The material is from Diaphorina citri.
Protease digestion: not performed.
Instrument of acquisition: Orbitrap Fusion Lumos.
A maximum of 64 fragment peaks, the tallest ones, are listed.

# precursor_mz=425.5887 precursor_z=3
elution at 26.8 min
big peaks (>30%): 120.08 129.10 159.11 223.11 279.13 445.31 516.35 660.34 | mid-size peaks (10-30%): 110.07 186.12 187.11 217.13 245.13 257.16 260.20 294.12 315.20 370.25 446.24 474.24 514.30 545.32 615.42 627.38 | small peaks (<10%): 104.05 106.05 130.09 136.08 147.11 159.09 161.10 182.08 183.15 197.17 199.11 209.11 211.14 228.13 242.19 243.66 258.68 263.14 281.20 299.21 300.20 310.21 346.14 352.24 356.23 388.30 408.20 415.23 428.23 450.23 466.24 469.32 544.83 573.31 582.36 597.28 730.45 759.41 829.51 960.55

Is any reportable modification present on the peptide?
No reportable modification.

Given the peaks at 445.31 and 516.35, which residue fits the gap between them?
The peaks are 71.04 apart, matching alanine (A) with residue mass 71.04.

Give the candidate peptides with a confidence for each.
1. SVKMVDVAGKLK: secure, 99%

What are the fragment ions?
147.11 is y1, 260.20 is y2, 445.31 is y4, 516.35 is y5, 258.68 is y5++, 615.42 is y6, 730.45 is y7, 829.51 is y8, 960.55 is y9, 544.83 is y10++, 187.11 is b2, 315.20 is b3, 446.24 is b4, 545.32 is b5, 660.34 is b6, 759.41 is b7, 129.10 is y1-H2O, 130.09 is y1-NH3, 242.19 is y2-H2O, 428.23 is b4-H2O, 159.11 is a2, 228.13 is internal VAG, 257.16 is internal AGK, 299.21 is internal GKL, 346.14 is internal MVD, 356.23 is internal VAGK, 370.25 is internal AGKL, 474.24 is internal KMVD, 104.05 is imm M

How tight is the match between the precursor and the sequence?
The calculated value is m/z 425.5882, and the resulting error is +1.2 ppm.

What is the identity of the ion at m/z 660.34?
m/z 660.34 represents b6, namely the first 6 residues (SVKMVD), charge 1+.

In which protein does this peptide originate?
Uncharacterized protein LOC103511519 (LOC103511519, A0A1S3D4U3), residues 462 to 473.